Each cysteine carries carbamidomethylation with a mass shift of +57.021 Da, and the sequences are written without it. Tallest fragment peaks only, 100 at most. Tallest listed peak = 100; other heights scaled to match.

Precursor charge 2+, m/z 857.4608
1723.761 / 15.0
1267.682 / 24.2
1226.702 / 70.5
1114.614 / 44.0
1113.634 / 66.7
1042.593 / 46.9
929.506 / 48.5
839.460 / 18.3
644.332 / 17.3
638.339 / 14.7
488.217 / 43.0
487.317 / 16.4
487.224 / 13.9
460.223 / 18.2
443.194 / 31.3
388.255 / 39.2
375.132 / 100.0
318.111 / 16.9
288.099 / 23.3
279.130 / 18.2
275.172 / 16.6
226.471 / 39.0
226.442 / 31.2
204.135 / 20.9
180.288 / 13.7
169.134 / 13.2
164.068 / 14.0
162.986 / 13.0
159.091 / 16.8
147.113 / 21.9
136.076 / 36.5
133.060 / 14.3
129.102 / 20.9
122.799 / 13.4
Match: DAMGILAIDNAAAVLAGK, probability 99%
Precursor error: -3.5 ppm
Share of listed intensity explained: 56%
Observed mass: 1712.907 Da
Annotation: y(1) at 147.113, y(2) at 204.135, y(3) at 275.172, y(4) at 388.255, y(5) at 487.317, y(10) at 929.506, y(11) at 1042.593, y(12) at 1113.634, y(13) at 1226.702, b(3) at 318.111, b(4) at 375.132, b(5) at 488.217, y(1)-H2O at 129.102, a(5) at 460.223

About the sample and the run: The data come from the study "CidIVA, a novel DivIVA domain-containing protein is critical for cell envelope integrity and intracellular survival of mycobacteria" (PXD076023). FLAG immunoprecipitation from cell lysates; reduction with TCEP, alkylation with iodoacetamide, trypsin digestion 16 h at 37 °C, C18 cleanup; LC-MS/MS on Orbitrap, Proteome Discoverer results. Recorded for this sample: organism: Mycobacterium smegmatis; material: cell lysate immunoprecipitate; treatment: anti-FLAG pull-down; time: 12 h growth. Enzymatic digestion was performed using trypsin. Spectra were recorded on orbitrap using HCD fragmentation.